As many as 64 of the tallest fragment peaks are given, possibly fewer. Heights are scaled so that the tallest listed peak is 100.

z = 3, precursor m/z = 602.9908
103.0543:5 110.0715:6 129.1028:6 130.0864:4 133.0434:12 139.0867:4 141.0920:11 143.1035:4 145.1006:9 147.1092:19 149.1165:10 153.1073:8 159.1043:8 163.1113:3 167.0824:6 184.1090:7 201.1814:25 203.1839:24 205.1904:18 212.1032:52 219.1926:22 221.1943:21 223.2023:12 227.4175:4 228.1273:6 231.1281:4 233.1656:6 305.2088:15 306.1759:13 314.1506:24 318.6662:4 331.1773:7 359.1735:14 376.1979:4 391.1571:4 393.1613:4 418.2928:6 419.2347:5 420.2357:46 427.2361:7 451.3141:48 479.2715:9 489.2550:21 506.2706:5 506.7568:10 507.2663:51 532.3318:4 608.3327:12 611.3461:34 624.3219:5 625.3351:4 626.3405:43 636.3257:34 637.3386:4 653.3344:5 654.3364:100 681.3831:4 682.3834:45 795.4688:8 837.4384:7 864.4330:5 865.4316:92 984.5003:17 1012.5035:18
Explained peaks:
* 451.3141 = y1 +K(+304.21)
* 611.3461 = y2 +C(+57.02)
* 306.1759 = y2^2+
* 682.3834 = y3 +A
* 795.4688 = y4 +L
* 420.2357 = b1 +(+304.21)-D
* 507.2663 = b2 +S
* 654.3364 = b3 +F
* 865.4316 = b5 +PN
* 1012.5035 = b6 +F
* 489.2550 = b2-18
* 636.3257 = b3-18
* 479.2715 = a2
* 626.3405 = a3
* 837.4384 = a5
* 984.5003 = a6
* 184.1090 = int(PN-28)
* 212.1032 = int(PN)
* 133.0434 = immonium C(cam)
* 305.2088 = cleaved tag
Ranked matches:
- (+304.21)-DSFPNFLAC(+57.02)K(+304.21) (confident, 99%)
Modifications: an iTRAQ 8-plex tag on the N-terminus, carbamidomethylation on C9 and an iTRAQ 8-plex tag on K10
Elemental formula: C68[13C]14H127N19[15N]2O22S
Calculated monoisotopic mass: 1805.9596 Da
Share of listed intensity explained: 64%
Bonds covered: 8 of 9
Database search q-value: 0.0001
Measured neutral mass: 1805.951 Da

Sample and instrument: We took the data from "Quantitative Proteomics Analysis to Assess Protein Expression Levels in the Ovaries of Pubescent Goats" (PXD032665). Taxonomy: Capra hircus. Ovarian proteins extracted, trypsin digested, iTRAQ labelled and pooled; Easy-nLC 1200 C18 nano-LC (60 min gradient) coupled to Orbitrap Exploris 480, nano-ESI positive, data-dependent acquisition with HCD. The sample: strain: Anhui white goat; material: ovary; itraq mix: prepubertal and pubertal ovaries. Proteins were subjected to digestion with trypsin.